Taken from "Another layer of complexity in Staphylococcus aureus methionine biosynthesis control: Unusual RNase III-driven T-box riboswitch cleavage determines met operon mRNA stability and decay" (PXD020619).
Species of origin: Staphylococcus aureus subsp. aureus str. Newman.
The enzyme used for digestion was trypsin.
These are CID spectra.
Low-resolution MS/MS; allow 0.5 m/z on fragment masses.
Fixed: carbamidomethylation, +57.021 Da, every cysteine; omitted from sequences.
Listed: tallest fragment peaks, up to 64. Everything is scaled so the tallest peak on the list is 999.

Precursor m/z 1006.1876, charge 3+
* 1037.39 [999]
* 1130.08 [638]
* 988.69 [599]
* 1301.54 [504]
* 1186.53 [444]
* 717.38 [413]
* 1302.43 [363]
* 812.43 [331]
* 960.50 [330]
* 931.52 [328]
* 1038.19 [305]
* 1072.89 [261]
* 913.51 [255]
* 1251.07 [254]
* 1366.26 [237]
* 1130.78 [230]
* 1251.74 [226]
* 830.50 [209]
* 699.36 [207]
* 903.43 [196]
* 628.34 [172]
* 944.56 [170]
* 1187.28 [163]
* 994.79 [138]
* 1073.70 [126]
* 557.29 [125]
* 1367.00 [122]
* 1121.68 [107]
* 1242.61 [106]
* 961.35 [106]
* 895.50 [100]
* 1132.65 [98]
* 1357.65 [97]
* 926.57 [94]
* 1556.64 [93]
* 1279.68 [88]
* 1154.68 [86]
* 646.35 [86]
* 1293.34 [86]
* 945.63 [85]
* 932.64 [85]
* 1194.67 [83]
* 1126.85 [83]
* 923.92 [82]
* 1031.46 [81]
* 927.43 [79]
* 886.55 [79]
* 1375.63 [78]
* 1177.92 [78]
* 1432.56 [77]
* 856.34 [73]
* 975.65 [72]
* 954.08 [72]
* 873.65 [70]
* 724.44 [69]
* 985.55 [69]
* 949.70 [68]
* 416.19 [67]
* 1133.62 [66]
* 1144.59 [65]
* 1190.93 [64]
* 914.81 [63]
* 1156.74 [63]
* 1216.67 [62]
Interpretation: TGQETEINAPGPHITSTQFEQLLQQIK[Label:13C(6)15N(2)] [90%]
Calculated monoisotopic mass: 3015.5393 Da; Precursor error: +0.6 ppm; Backbone bonds with an ion: 11 of 26; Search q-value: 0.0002; Protein's organism: Staphylococcus aureus; Measured neutral mass: 3015.541 Da; Order not fixed by the main ion series: T1-E4, P12-Q18, F19-L22, L23-Q25, I26-K27
Annotated peaks: 1154.68 -> y9, 960.50 -> y16 2+, 988.69 -> y17 2+, 1037.39 -> y18 2+, 1072.89 -> y19 2+, 1130.08 -> y20 2+, 1186.53 -> y21 2+, 1251.07 -> y22 2+, 1301.54 -> y23 2+, 416.19 -> b4, 646.35 -> b6, 944.56 -> b9, 1190.93 -> b22 2+, 1375.63 -> b25 2+, 628.34 -> b6-H2O, 856.34 -> b8-NH3, 945.63 -> b9 M+1